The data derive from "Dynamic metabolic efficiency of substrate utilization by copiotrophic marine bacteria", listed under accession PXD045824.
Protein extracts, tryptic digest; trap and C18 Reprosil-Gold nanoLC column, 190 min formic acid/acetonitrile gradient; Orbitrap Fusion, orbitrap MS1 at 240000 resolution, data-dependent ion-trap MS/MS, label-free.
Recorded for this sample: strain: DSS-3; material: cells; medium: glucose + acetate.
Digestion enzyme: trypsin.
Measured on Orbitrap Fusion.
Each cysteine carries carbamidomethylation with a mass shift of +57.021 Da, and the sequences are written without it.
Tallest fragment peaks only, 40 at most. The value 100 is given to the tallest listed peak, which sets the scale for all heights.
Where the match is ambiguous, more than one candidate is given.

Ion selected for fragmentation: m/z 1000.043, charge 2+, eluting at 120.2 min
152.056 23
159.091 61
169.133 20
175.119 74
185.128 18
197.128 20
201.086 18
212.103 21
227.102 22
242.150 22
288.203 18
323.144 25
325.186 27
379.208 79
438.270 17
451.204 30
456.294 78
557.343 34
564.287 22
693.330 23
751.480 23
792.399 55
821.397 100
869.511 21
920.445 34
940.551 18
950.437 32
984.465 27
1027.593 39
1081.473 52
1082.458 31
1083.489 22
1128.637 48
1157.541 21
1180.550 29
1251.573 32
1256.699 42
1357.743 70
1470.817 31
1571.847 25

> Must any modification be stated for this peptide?
The answer is no.

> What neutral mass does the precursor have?
In daltons, 1998.071, from (m/z − 1.00728) × 2.

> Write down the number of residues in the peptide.
The peptide has 19 residues.

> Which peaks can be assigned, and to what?
456.294 y4 | 175.119 y1 | 1357.743 y13 | 159.091 W immonium | 1128.637 y11 | 1256.699 y12 | 1027.593 y10 | 557.343 y5 | 1470.817 y14 | 1571.847 y15 | 242.150 b3 | 869.511 y8 | 940.551 y9 | 185.128 internal-AL | 288.203 y2

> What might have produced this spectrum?
AGLWTLTQTSAQALTPAIR
Reliability: 0.90